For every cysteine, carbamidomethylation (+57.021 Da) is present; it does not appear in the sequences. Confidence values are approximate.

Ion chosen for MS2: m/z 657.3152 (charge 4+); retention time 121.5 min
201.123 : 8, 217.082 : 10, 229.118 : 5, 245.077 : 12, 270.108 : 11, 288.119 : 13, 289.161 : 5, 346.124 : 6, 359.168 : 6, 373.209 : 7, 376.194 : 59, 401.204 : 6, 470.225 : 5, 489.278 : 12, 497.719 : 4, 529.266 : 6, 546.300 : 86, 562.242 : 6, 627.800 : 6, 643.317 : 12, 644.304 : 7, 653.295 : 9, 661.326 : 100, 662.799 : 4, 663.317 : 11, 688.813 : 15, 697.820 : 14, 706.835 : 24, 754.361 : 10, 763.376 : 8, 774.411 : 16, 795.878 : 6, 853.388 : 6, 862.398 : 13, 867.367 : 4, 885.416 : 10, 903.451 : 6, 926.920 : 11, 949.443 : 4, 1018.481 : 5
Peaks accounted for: none
Leading candidate: no peptide assigned
Neutral mass: 2625.232 Da

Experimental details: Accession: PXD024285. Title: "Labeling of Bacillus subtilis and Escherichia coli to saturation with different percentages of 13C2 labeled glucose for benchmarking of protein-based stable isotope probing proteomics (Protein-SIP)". The study's record names Escherichia coli and Bacillus subtilis subsp. subtilis 6051-HGW. Conditions of this sample: strain: ATCC 6051; material: cells; medium: Bacillus minimal medium with glucose; treatment: glucose-2-13C labeling; dose: 0% 13C2 glucose (natural abundance). The enzyme used for digestion was trypsin. The instrument in this experiment was Q Exactive Plus; ions were fragmented by HCD.